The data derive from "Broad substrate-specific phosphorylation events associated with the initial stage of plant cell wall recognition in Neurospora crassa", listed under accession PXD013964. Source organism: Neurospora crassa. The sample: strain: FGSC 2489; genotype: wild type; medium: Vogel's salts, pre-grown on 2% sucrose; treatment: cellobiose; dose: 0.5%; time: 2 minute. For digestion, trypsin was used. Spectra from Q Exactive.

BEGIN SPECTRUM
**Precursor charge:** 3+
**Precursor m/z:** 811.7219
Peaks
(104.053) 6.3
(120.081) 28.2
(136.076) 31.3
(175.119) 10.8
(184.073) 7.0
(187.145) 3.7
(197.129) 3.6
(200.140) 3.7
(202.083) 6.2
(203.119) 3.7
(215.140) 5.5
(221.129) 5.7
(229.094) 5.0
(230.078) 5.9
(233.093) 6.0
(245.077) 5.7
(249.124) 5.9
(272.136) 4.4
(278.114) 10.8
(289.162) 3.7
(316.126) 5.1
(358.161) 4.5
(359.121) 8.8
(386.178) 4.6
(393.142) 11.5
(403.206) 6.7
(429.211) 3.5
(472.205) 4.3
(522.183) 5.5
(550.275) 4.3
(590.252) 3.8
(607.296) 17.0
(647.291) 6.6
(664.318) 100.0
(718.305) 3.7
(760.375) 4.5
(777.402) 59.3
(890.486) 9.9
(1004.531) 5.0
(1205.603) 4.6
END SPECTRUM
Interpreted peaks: y1 +R at 175.119, y2 +N at 289.162, y3 +N at 403.206, y4 +F at 550.275, y5 +G at 607.296, y6 +G at 664.318, y7 +I at 777.402, y8 +L at 890.486, y9 +N at 1004.531, y11 +SN at 1205.603, b2 +YN at 278.114, b3 +D at 393.142, b4 +E at 522.183, y2-NH3 at 272.136, y3-NH3 at 386.178, y6-NH3 at 647.291, y7-NH3 at 760.375, b6-H2O at 718.305, internal SN-H2O at 184.073, internal LT-CO at 187.145, internal LT-H2O at 197.129, internal SN at 202.083, internal LT at 215.140, internal TF-CO at 221.129, internal NN at 229.094, internal ND at 230.078, internal DE at 245.077, internal TF at 249.124, internal SNN at 316.126, internal DEL at 358.161, internal NDE at 359.121, internal SNNL at 429.211, internal NDEL at 472.205, immonium M at 104.053, immonium F at 120.081, immonium Y at 136.076
Rank 1: YNDELTLTFMSNNLIGGFNNR
Conf.: 99%
Monoisotopic mass: 2432.1431 Da; Precursor error: +0.3 ppm; Matched intensity: 96%; From protein: Elongation factor 1-gamma (NCU03826, Q7S7R7); Residues: 299-319; Protein's organism: Neurospora crassa; Precursor neutral mass: 2432.144 Da; Residues whose order the peaks leave open: Y1-N2, L5-M10, S11-N12